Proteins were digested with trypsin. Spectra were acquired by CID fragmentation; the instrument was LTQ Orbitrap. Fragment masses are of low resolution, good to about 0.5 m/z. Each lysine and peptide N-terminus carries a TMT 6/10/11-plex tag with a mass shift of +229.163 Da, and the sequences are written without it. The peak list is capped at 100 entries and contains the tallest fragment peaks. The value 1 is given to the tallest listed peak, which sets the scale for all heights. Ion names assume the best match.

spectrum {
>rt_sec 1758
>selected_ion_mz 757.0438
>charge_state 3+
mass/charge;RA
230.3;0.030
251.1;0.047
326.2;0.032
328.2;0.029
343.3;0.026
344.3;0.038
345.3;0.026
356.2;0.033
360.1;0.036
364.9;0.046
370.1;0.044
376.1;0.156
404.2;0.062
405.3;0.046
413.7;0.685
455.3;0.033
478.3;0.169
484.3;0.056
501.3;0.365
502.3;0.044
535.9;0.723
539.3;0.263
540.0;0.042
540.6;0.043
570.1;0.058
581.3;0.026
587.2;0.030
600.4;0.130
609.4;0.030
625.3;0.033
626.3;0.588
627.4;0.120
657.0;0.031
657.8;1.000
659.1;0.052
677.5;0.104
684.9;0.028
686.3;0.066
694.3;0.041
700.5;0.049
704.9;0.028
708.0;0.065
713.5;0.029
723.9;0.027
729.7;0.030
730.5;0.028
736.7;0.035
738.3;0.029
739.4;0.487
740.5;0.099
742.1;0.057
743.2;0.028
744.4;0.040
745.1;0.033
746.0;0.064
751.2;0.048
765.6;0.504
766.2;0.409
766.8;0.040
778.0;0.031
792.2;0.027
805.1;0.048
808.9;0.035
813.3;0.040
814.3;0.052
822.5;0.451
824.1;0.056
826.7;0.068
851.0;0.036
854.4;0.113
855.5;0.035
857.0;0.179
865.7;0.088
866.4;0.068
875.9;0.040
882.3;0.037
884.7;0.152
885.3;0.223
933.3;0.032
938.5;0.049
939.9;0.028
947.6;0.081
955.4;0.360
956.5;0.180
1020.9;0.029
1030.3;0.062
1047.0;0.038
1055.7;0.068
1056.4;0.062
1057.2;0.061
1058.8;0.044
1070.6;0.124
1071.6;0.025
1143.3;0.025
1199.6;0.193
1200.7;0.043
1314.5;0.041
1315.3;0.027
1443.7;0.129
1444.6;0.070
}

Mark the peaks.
{"376.1": "y1+ +K", "539.3": "y2+ +Y", "626.3": "y3+ +S", "739.4": "y4+ +I", "854.4": "y5+ +D", "1443.7": "y10+", "885.3": "y13++ +PLD", "501.3": "b2+ +RD", "413.7": "b5++ +PLD", "765.6": "b11++", "822.5": "b12++ +I", "865.7": "b13++ +S", "947.6": "b14++ +Y", "609.4": "y3-NH3+", "581.3": "b3-NH3+", "857.0": "b13-H2O++", "478.3": "b6++ or y6++", "535.9": "y7++ or b7++", "600.4": "y8++ or b8++", "657.8": "y9++ or b9++", "955.4": "b6+ or y6+", "1070.6": "y7+ or b7+", "1199.6": "y8+ or b8+", "502.3": "b2+ 13C", "627.4": "y3+ 13C", "740.5": "y4+ 13C", "855.5": "y5+ 13C", "1444.6": "y10+ 13C"}

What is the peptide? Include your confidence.
RDPLDEDEDTDISYK (99%)

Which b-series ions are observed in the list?
b2, b5, b11, b12, b13 and b14.

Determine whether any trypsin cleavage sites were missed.
Uncut after R1; total 1.